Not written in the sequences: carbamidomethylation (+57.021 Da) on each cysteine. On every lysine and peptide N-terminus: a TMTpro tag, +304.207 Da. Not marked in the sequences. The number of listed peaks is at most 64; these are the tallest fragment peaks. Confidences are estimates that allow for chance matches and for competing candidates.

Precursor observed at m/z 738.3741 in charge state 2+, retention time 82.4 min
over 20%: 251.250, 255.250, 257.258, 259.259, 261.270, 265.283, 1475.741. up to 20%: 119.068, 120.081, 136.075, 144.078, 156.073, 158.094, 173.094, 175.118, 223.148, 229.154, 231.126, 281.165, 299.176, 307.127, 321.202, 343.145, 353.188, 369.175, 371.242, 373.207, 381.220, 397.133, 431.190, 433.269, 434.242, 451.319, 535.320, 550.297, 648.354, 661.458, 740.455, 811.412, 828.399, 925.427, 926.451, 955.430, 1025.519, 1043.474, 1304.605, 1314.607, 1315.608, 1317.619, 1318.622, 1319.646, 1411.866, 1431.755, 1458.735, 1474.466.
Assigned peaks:
| m/z | ion |
|---|---|
| 1475.741 | p |
| 120.081 | Imm-F |
| 175.118 | y1 |
| 550.297 | y4 |
| 136.075 | Imm-Y |
| 926.451 | b5 |
| 158.094 | y1-NH3 |
| 648.354 | b3 |
| 1043.474 | y8 |
| 1025.519 | b6 |
| 433.269 | b1 |
| 811.412 | b4 |
Rank 1: QTNYDVFER
Match confidence: 90%
Monoisotopic mass: 1474.7377 Da; Precursor mass error: -2.7 ppm; Bond coverage: 6 of 8; Source protein: Small ribosomal subunit protein uS15m (Mrps15, A0A9J7GMX5); Taxon: Cricetulus griseus; Neutral mass: 1474.734 Da

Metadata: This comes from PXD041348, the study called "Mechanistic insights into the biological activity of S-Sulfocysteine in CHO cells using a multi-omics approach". The origin of the sample is Cricetulus griseus. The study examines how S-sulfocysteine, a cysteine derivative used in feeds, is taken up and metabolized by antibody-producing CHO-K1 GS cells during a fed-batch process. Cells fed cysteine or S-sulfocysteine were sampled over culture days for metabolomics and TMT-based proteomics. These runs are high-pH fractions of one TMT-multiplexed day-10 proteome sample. Recorded for this sample: run type: fraction series; strain: CHO-K1 GS; material: cells; extract: tryptic peptides, high pH reversed-phase fraction; fraction: fraction 2. The sample was digested using trypsin. MS instrument: timsTOF Pro.